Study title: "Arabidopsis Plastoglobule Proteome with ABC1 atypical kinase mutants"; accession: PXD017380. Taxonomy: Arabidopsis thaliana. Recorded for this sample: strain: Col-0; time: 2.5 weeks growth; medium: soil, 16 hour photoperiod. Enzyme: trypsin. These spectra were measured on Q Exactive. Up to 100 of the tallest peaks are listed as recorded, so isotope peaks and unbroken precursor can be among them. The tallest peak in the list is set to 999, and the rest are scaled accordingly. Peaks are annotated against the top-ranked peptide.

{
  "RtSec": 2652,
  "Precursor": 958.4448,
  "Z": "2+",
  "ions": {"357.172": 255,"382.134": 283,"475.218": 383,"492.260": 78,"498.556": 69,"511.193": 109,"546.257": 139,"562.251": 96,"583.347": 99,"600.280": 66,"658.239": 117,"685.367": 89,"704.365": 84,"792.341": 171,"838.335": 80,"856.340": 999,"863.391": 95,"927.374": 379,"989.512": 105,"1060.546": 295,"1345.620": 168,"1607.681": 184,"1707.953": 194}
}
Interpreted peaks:
y3	382.134
y5	658.239
y7	856.340
y8	927.374
b5	583.347
b8	989.512
b9	1060.546
y7-64	792.341
y7-18	838.335
internal PTFE	475.218
internal PTFES	562.251
Putative peptide: LIDQLGWYAPTFESM(+15.99)E (probable, 90%)
Elemental formula: C88H126N18O28S
Bond coverage: 5 of 15
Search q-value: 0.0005
Residues whose order the peaks leave open: L1-L5, G6-Y8, P10-T11, F12-E13, S14-E16